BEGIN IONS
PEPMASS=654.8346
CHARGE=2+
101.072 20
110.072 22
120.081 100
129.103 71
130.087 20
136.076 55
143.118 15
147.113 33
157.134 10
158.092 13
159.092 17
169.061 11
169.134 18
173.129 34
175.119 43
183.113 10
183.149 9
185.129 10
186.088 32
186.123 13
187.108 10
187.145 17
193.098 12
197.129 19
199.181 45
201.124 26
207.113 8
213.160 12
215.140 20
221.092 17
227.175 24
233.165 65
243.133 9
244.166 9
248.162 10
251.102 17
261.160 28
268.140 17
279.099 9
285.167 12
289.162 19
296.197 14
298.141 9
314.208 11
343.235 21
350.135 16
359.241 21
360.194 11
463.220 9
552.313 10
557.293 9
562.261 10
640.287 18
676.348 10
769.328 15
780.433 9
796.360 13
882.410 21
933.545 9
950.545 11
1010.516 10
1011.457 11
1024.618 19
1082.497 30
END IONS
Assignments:
m/z 175.119: y1
m/z 640.287: y5
m/z 769.328: y6
m/z 882.410: y7
m/z 1011.457: y8
m/z 1082.497: y9
m/z 227.175: b2
m/z 158.092: y1-NH3
m/z 199.181: a2
m/z 120.081: immonium F
Top hit: ILAELEAC(cam)SFR (confidence 99%)
Molecular formula: C57H93N15O18S
Calculated monoisotopic mass: 1307.6544 Da
Explained intensity: 25%
Cleavages seen: 6 of 10
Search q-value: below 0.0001
Protein match: Probable DNA primase large subunit (5F3.150, Q8NIZ4)
Residues whose order the peaks leave open: A7-F10

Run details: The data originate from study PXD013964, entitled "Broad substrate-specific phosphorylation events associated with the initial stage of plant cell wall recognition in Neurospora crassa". The sample was sourced from Neurospora crassa. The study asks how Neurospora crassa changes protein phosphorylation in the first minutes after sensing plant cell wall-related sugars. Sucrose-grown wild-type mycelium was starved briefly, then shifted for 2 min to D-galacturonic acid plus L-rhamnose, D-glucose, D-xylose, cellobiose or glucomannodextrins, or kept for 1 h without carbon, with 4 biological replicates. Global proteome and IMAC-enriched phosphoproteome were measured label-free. Recorded for this sample: strain: FGSC 2489; genotype: wild type; medium: Vogel's salts, pre-grown on 2% sucrose; treatment: D-galacturonic acid + L-rhamnose; dose: 1 mM each; time: 2 minute. The proteins were cleaved with trypsin. The peptides were measured on Q Exactive.